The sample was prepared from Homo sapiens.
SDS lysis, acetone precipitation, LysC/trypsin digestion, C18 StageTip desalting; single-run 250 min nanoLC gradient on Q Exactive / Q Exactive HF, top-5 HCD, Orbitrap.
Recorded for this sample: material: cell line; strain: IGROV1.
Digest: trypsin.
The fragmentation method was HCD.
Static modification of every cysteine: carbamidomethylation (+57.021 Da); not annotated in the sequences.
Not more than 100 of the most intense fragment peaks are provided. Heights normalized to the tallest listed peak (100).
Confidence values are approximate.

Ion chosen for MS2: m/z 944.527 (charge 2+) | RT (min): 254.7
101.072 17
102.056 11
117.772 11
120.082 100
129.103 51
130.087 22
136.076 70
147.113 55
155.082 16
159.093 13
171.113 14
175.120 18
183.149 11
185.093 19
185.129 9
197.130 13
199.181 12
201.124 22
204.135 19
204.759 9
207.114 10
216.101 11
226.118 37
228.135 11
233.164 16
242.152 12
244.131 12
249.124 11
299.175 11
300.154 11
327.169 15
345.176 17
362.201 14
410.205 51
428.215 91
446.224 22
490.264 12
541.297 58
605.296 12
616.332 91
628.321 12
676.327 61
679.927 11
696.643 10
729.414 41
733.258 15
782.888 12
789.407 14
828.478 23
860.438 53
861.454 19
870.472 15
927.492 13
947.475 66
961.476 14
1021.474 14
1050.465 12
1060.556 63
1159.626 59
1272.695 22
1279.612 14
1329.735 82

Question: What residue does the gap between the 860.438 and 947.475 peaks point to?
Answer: For a gap of 87.037, the match is serine (S), with residue mass 87.032.

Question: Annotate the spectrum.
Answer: [(147.113, "y1"), (204.135, "y2"), (362.201, "y4"), (490.264, "y5"), (605.296, "y6"), (676.327, "y7"), (789.407, "y8"), (860.438, "y9"), (947.475, "y10"), (1060.556, "y11"), (1159.626, "y12"), (1272.695, "y13"), (1329.735, "y14"), (244.131, "b2"), (345.176, "b3"), (446.224, "b4"), (616.332, "b6"), (729.414, "b7"), (828.478, "b8"), (129.103, "y1-H2O"), (130.087, "y1-NH3"), (226.118, "b2-H2O"), (327.169, "b3-H2O"), (428.215, "b4-H2O"), (541.297, "b5-H2O"), (171.113, "int. LG"), (185.129, "int. AL"), (201.124, "int. IS"), (300.154, "int. LAD"), (101.072, "immonium Q")]

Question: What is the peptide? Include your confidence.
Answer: [Carbamyl]-SLTTLGLVISALADQSAGK (prob. 99%)

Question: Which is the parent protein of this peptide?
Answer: Kinesin-like protein KIF13B (KIF13B, Q9NQT8), residues 279 to 297.

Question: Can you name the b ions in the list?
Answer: b2, b3, b4, b6, b7 and b8.

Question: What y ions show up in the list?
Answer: y1, y2, y4, y5, y6, y7, y8, y9, y10, y11, y12, y13 and y14.

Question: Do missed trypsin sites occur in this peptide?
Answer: None present.